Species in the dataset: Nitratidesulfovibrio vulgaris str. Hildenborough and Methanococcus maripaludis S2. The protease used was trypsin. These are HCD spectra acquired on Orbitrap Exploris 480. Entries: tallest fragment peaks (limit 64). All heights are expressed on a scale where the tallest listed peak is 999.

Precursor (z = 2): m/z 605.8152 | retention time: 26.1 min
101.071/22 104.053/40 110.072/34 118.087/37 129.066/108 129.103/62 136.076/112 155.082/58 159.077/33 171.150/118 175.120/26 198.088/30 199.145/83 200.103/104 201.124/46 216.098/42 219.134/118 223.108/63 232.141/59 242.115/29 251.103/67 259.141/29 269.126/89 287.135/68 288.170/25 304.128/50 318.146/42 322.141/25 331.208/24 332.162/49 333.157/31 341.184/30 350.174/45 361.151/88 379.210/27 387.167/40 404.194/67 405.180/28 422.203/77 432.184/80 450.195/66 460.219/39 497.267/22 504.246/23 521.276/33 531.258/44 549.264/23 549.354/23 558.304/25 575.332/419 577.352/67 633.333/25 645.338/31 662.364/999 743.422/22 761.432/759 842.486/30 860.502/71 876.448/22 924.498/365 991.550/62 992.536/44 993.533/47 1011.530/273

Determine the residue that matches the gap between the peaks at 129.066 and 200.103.
Observed difference: 71.037. Matching residue: alanine (A). Residue mass: 71.037.

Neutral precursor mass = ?
Computed: 1209.616 Da. Method: (m/z − 1.00728) × 2.

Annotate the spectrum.
| m/z | ion |
|---|---|
| 662.36 | y6 |
| 761.43 | y7 |
| 575.33 | y5 |
| 924.50 | y8 |
| 1011.53 | y9 |
| 136.08 | imm Y |
| 129.07 | b2 |
| 200.10 | b3 |
| 269.13 | b4-H2O |
| 432.18 | b5-H2O |
| 422.20 | a5 |
| 287.14 | b4 |
| 251.10 | internal SY |
| 450.20 | b5 |
| 223.11 | internal SY-CO |
| 232.14 | y2 |
| 304.13 | internal ASY-H2O |
| 332.16 | internal SPF |
| 350.17 | internal SYV |
| 531.26 | b6-H2O |
| 216.10 | internal GAS |
| 159.08 | internal AS |
| 521.28 | a6 |
| 645.34 | y6-NH3 |
| 198.09 | internal GAS-H2O |
| 259.14 | a4 |
| 175.12 | y1 |
| 558.30 | y5-NH3 |
| 322.14 | internal ASY |
| 331.21 | y3 |
| 549.26 | b6 |
| 101.07 | a2 |
| 497.27 | y9-H2O++ |
| 743.42 | y7-H2O |

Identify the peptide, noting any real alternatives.
AGASYVSPFVGR
Match probability: 99%
Alternative assignments: none

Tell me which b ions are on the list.
b2, b3, b4, b5 and b6.

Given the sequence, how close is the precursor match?
m/z (calc) = 605.8144; error = +1.3 ppm.

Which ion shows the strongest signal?
For m/z 662.364, the assignment is y6: the last 6 residues (SPFVGR), charge 1+.

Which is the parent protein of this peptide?
Probable transaldolase (tal, Q6LXP1, Methanococcus maripaludis), residues 121 to 132.